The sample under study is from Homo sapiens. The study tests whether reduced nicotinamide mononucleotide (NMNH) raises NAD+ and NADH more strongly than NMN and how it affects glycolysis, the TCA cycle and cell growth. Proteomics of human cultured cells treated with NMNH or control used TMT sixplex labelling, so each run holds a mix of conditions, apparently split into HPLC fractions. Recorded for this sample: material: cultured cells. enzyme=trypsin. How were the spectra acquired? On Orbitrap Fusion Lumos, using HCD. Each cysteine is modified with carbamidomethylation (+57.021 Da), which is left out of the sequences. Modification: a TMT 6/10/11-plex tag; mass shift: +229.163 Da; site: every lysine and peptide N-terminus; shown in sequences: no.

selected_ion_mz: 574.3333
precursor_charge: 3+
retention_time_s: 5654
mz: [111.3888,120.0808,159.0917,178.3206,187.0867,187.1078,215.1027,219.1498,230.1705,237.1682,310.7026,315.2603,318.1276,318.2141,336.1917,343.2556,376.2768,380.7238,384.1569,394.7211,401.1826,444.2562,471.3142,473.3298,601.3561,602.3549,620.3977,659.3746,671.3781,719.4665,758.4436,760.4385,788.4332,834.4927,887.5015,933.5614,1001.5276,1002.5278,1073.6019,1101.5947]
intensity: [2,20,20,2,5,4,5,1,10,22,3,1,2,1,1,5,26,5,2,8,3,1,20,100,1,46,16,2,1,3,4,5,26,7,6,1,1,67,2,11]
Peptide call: LQMWVDVFPK 0.99
Modified residues: only the fixed ones; Theoretical neutral mass: 1719.9788 Da; Precursor error: -0.4 ppm; Intensity explained: 92%; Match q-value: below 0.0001; Residues the ladder does not order: none
Fragment annotation:
Imm-F	120.08
Imm-W	159.09
internal VD-CO	187.11
internal VD	215.10
cleaved tag	230.17
y2 2+	237.17
y3 2+	310.70
a1	315.26
internal MW	318.13
b1	343.26
y1	376.28
internal WVD	401.18
b2	471.31
y2	473.33
b3	602.35
y3	620.40
y4	719.47
a4	760.44
b4	788.43
y5	834.49
b5	887.50
y6	933.56
b6	1002.53
a7	1073.60
b7	1101.59